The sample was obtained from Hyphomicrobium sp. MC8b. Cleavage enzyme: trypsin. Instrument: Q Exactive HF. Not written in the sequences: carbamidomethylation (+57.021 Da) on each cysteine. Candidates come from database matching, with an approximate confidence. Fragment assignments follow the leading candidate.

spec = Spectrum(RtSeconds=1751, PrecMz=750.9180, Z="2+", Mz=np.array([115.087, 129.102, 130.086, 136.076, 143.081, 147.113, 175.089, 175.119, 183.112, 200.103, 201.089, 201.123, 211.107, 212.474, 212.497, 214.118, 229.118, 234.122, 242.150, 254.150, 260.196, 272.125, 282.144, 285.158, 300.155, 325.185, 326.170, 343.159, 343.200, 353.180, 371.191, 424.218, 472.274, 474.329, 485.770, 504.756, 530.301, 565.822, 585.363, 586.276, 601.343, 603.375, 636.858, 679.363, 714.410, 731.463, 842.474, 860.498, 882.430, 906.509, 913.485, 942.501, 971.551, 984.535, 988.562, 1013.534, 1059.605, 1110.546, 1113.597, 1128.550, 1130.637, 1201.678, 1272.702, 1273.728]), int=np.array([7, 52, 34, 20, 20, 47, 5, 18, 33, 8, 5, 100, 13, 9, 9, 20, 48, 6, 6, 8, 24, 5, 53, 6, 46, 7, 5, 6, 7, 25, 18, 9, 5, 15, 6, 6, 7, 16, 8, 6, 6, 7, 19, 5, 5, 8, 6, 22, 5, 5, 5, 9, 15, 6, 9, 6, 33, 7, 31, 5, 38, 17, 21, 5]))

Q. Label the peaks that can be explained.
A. y1 = 147.113 | y2 = 260.196 | y4 = 474.329 | y5 = 603.375 | y6 = 731.463 | y7 = 860.498 | y8 = 988.562 | y9 = 1059.605 | y9++ = 530.301 | y10 = 1130.637 | y10++ = 565.822 | y11 = 1201.678 | y11++ = 601.343 | y12 = 1272.702 | y12++ = 636.858 | b2 = 229.118 | b3 = 300.155 | b4 = 371.191 | b11 = 1128.550 | y1-H2O = 129.102 | y1-NH3 = 130.086 | y5-H2O = 585.363 | y8-NH3 = 971.551 | y10-NH3 = 1113.597 | b2-H2O = 211.107 | b3-H2O = 282.144 | b4-H2O = 353.180 | b5-H2O = 424.218 | b11-H2O = 1110.546 | a2 = 201.123 | int AA-CO = 115.087 | int AA = 143.081 | int AQ = 200.103 | int AAA = 214.118 | int VAA = 242.150 | int KETL = 472.274

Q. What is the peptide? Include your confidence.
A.
* EVAAAAQEKETLIK (confident, 99%)

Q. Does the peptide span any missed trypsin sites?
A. 1 skipped, after K9.

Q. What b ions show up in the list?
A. b2, b3, b4 and b11.

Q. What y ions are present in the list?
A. y1, y2, y4, y5, y6, y7, y8, y9, y10, y11 and y12.